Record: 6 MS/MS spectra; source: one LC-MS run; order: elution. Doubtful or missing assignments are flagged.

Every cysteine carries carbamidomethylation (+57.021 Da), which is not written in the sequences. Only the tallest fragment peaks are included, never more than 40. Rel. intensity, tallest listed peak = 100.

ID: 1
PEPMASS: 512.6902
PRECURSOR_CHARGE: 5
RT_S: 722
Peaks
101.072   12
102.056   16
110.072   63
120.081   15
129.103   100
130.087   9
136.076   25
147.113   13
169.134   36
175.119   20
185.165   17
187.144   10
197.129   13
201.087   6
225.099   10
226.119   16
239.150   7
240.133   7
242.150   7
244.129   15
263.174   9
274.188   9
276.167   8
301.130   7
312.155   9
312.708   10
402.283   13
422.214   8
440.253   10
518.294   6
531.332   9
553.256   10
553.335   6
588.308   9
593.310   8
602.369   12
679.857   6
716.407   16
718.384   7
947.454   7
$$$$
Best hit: PVDKIVLQKYHTINGHNAEVRK - highly likely, 90%
Fragment assignments:
y1-H2O: 129.103
H immonium: 110.072
a2: 169.134
Y immonium: 136.076
y6: 716.407
E immonium: 102.056
int(DK): 244.129
b2: 197.129
y1: 147.113
y3: 402.283
y5: 602.369
Q immonium: 101.072
b4: 440.253
b3: 312.155
y1-NH3: 130.087
y4: 531.332
int(INGH): 422.214
int(YH): 301.130
int(LQ): 242.150
y12-NH3^2+: 679.857
int(AE): 201.087
b5: 553.335

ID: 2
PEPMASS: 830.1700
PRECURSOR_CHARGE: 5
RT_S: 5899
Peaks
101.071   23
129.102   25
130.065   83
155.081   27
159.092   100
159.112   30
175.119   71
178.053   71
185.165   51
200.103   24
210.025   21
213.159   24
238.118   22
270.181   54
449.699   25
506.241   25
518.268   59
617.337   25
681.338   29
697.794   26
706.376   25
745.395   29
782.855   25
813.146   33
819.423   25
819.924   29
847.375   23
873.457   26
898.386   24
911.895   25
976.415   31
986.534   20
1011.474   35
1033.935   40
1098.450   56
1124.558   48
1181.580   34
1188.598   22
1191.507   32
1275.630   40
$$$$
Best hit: PGAEEREELLGPTAQ(+0.98)WSVEDEEEAVHEQCQHERDR - about even, 50% / PGAEEREELLGPTAQWSVEDEEEAVHEQCQHERDR as its M+1 isotope - about even, 40%
A deamidated peptide is hard to tell from a heavier isotope of the unmodified one.
Fragment assignments for the leading candidate:
W immonium: 159.092
y1: 175.119
y17^2+: 1098.450
b10: 1124.558
y16^2+: 1033.935
b9: 1011.474
b11: 1181.580
y19^2+: 1191.507
y15^2+: 976.415
b13-H2O^2+: 681.338
b2: 155.081
y10^2+: 697.794
b8^2+: 449.699
y14^2+: 911.895
b9^2+: 506.241
y12^2+: 782.855
b8: 898.386
y13^2+: 847.375
Q immonium: 101.071
y5^3+: 238.118

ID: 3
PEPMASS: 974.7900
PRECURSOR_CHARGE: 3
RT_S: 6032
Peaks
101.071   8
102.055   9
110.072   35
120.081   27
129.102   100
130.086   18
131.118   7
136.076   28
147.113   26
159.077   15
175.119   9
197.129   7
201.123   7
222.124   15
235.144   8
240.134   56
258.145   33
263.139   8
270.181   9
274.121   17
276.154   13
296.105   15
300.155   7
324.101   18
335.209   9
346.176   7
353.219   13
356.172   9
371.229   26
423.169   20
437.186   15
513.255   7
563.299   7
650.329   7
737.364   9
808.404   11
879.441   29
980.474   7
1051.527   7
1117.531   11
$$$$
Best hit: KEKLCYVALDFEN(+0.98)EMATAASSSSLEK - more likely than not, 75% / KEKLCYVALDFENEMATAASSSSLEK as its M+1 isotope - less likely, 15%
A deamidated peptide is hard to tell from a heavier isotope of the unmodified one.
Fragment assignments for the leading candidate:
y1-H2O: 129.102
b2-H2O: 240.134
b2: 258.145
y9: 879.441
Y immonium: 136.076
F immonium: 120.081
y3-H2O: 371.229
y1: 147.113
int(CYV): 423.169
int(CY): 324.101
y1-NH3: 130.086
int(LC): 274.121
int(AS): 159.077
int(LCY): 437.186
int(CY-CO): 296.105
y2: 276.154
y8: 808.404
y7: 737.364
E immonium: 102.055
int(YV-CO): 235.144
int(YV): 263.139
y10: 980.474
int(ALD): 300.155
y11: 1051.527
y6: 650.329
y5: 563.299
int(SL): 201.123

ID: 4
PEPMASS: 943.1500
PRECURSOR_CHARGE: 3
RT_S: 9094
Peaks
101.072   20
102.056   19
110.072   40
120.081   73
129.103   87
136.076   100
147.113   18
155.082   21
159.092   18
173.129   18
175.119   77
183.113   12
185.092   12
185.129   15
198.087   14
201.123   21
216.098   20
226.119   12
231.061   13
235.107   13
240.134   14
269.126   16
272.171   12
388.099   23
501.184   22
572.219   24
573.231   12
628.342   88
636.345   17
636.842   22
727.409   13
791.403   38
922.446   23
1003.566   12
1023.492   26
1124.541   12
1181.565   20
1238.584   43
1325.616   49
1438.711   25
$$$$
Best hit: VDIRKDLYAN(+0.98)TVLSGGTTMYPGIADR - more likely than not, 80% / VDIRKDLYANTVLSGGTTMYPGIADR as its M+1 isotope - less likely, 10%
A deamidated peptide is hard to tell from a heavier isotope of the unmodified one.
Fragment assignments for the leading candidate:
Y immonium: 136.076
y6: 628.342
y1: 175.119
y13: 1325.616
y12: 1238.584
y7: 791.403
y9: 1023.492
y14: 1438.711
y8: 922.446
int(TV): 201.123
int(PG): 155.082
int(GGT): 216.098
y11: 1181.565
int(TV-CO): 173.129
int(IA): 185.129
int(GGT-H2O): 198.087
b6: 727.409
int(YA): 235.107
b8: 1003.566
int(TV-H2O): 183.113
y10: 1124.541

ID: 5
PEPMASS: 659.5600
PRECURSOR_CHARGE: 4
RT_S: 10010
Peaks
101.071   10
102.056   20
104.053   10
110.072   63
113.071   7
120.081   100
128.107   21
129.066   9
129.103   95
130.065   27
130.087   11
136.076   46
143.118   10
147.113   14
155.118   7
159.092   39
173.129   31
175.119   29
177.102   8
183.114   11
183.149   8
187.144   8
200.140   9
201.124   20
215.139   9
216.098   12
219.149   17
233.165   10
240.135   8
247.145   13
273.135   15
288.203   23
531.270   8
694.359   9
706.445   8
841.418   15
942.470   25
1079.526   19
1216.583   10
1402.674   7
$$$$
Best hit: VTNWDDMEKIWHHTFYNELR as its M+1 isotope - highly likely, 85% / another sequence or form - less likely, 15%
Fragment assignments:
F immonium: 120.081
H immonium: 110.072
Y immonium: 136.076
W immonium: 159.092
a2: 173.129
y1: 175.119
y7: 942.470
y2: 288.203
b2: 201.124
E immonium: 102.056
y8: 1079.526
y6: 841.418
int(TN): 216.098
b2-H2O: 183.114
M immonium: 104.053
y9: 1216.583
y5: 694.359
y10: 1402.674

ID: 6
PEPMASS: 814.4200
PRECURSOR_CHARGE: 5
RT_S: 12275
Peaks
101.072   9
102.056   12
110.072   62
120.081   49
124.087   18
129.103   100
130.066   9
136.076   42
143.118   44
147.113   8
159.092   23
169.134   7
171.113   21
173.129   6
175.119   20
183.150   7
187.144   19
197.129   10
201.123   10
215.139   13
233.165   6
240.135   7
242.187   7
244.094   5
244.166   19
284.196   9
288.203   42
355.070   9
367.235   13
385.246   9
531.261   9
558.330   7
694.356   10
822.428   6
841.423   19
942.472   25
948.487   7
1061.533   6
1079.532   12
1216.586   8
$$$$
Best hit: (+42.01)-ILTLKYPIEHGIITNWDDMEKIWHHTFYNELR - highly likely, 90%
Fragment assignments:
H immonium: 110.072
F immonium: 120.081
int(GI-CO): 143.118
Y immonium: 136.076
y2: 288.203
y7: 942.472
W immonium: 159.092
int(GI): 171.113
y1: 175.119
y6: 841.423
int(LT-CO): 187.144
int(LT): 215.139
y8: 1079.532
E immonium: 102.056
y5: 694.356
int(LT-H2O): 197.129
int(GII): 284.196
y8-H2O^2+: 531.261
int(GIIT): 385.246
y9: 1216.586
int(LK): 242.187
y8-H2O: 1061.533
y12^2+: 822.428
int(NE): 244.094

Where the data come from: Sample source (organism): Homo sapiens. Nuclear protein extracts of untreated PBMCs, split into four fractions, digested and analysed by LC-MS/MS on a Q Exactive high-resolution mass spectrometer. The fragments were produced by HCD.